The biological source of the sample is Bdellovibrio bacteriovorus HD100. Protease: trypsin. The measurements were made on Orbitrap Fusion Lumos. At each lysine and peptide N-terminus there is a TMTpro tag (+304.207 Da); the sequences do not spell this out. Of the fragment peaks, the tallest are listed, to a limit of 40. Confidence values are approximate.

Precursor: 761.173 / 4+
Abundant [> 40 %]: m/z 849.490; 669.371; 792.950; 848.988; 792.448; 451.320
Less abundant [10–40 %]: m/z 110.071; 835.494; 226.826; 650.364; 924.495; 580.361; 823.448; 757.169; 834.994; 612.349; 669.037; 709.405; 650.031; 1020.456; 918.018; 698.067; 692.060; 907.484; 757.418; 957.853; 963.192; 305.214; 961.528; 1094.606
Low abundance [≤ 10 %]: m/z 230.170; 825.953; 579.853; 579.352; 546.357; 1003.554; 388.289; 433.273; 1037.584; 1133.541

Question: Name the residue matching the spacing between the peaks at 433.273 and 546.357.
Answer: Between the peaks lies a gap of 113.084, matching leucine or isoleucine (L/I), for which the residue mass is 113.084.

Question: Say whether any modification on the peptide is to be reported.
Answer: Modifications to report: none.

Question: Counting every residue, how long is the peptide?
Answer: Number of residues: 21.

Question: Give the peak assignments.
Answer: 110.07: imm(H), 305.21: whole tag, 433.27: b1+, 451.32: y1+, 546.36: b2+, 579.35: b7++, 579.85: b7++ isotope, 580.36: y2+, 650.03: b14+++, 650.36: b14+++ isotope, 669.04: b15+++, 709.41: y3+, 792.45: b11++, 792.95: b11++ isotope, 823.45: y4+, 848.99: b12++, 849.49: b12++ isotope, 924.50: y5+, 1037.58: y6+, 1094.61: y7+

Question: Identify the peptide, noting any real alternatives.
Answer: {"QILENVRPTPMIHNGLTNEEK": "confident, 99%"}

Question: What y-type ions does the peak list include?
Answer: y1, y2, y3, y4, y5, y6 and y7.

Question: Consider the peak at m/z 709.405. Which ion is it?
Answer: Peak m/z 709.405 -> y3+: the last 3 residues (EEK), charge 1+.